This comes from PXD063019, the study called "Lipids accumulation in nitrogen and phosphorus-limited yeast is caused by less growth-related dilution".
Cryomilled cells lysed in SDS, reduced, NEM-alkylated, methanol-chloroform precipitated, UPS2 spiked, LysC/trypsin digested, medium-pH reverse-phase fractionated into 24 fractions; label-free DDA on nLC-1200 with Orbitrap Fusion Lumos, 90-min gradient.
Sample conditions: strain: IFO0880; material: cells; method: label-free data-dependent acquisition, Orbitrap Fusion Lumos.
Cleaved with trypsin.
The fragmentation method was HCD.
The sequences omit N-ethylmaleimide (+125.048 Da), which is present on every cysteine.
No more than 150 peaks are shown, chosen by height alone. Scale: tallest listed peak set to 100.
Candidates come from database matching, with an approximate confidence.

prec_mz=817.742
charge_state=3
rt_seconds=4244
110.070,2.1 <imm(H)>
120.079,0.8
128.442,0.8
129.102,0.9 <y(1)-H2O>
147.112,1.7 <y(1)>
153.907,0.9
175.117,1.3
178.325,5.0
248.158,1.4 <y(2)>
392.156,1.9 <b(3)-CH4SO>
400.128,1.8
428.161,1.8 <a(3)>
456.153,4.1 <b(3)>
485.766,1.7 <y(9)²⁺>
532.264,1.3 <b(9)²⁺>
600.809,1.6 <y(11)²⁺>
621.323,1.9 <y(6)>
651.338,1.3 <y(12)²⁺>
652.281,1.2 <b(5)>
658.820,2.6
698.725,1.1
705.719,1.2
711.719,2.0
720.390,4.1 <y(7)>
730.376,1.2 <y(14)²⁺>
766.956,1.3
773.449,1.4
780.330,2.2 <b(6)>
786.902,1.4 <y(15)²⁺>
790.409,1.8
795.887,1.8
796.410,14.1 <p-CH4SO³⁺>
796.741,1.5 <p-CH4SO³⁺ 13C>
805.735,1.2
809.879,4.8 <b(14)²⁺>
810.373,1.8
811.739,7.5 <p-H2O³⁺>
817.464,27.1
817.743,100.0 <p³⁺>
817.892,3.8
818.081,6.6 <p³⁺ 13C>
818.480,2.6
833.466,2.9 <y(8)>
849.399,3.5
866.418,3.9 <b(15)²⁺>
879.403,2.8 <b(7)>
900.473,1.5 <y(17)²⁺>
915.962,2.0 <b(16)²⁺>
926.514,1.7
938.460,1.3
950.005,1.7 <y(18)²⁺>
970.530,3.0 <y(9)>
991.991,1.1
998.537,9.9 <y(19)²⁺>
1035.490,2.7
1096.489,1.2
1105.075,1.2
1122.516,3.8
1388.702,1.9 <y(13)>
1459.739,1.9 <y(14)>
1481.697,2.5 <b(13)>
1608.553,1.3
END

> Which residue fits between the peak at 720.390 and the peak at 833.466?
Observed difference: 113.076. Matching residue: leucine or isoleucine (L/I). Residue mass: 113.084.

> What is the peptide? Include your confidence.
  [Acetyl]-M[Oxidation]EHPVQVLASTTEHIVTASNTK [near certain, 99%]

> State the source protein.
RHTO0S04e11606g1_1 (RHTO0S_04e11606g, A0A061AQH6, Rhodotorula toruloides), residues 55 to 76 (not unique: other genes encoding it, 1).

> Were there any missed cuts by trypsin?
No site was missed.

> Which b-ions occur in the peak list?
b3, b5, b6, b7, b9, b13, b14, b15 and b16.